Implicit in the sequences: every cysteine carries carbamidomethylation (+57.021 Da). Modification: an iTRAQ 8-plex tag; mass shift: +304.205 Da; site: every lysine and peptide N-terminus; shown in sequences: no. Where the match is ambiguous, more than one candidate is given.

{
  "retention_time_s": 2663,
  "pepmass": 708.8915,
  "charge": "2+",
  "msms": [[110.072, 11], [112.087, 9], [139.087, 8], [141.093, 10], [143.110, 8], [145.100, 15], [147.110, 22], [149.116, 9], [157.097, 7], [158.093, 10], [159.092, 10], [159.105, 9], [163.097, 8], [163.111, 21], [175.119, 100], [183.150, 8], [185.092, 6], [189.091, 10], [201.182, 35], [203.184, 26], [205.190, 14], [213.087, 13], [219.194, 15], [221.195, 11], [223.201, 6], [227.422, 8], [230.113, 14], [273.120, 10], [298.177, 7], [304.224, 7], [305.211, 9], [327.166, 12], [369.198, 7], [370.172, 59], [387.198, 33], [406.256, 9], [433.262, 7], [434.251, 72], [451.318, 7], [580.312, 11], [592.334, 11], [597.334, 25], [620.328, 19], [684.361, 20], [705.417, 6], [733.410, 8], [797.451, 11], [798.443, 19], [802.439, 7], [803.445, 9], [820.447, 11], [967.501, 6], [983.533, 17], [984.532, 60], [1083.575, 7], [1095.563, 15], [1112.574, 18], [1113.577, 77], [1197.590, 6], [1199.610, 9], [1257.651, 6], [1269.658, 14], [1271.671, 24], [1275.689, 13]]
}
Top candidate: EWLSPLPDR
Match probability: 99%
Alternatives: none
Elemental formula: C58[13C]7H101N16[15N]O18; Calculated mass: 1415.7716 Da; Mass error: -2.2 ppm; Explained intensity: 46%; Bond coverage: 6 of 8; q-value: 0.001; Order not shown by the fragments: P5-L6, P7-D8
Ions assigned:
y1: 175.12
b1: 434.25
y3-NH3: 370.17
y3: 387.20
y5: 597.33
y6: 684.36
b2: 620.33
y8: 983.53
int(PD): 213.09
b4: 820.45
y5-NH3: 580.31
a2: 592.33
y7: 797.45
y1-NH3: 158.09
imm(W): 159.09
y2-NH3: 273.12
whole tag: 305.21
a1: 406.26
imm(R-NH3): 112.09
b3: 733.41
b4-H2O: 802.44
int(SP-CO): 157.10
int(LSP): 298.18
int(SP): 185.09
a3: 705.42

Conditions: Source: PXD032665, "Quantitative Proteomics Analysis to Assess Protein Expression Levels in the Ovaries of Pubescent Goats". The sample material stems from Capra hircus. The sample: strain: Anhui white goat; material: ovary; itraq mix: prepubertal and pubertal ovaries. Enzymatic digestion was performed using trypsin. Note that the instrument was Q Exactive HF.